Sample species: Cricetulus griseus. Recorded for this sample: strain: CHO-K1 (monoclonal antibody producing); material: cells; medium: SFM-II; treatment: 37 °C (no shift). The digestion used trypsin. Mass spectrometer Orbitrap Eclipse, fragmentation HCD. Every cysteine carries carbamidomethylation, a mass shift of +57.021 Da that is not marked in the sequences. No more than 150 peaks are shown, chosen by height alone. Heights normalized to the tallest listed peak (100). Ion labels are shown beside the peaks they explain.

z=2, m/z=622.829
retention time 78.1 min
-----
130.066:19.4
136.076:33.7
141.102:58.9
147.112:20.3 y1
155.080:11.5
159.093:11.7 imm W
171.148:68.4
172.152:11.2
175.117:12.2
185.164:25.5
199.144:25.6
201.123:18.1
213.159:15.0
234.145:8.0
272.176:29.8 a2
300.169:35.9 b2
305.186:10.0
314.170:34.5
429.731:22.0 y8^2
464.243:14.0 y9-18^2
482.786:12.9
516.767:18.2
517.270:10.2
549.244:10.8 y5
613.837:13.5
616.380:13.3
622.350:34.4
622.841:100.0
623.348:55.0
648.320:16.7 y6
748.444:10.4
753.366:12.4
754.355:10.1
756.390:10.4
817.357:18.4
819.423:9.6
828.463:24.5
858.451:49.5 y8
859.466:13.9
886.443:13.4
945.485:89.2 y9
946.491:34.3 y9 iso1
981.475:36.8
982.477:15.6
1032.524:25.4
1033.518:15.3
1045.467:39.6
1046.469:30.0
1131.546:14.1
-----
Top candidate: IWSPLVSEEGK, 99%
Modified residues: none; Elemental formula: C57H89N13O18; Bonds covered: 5 of 10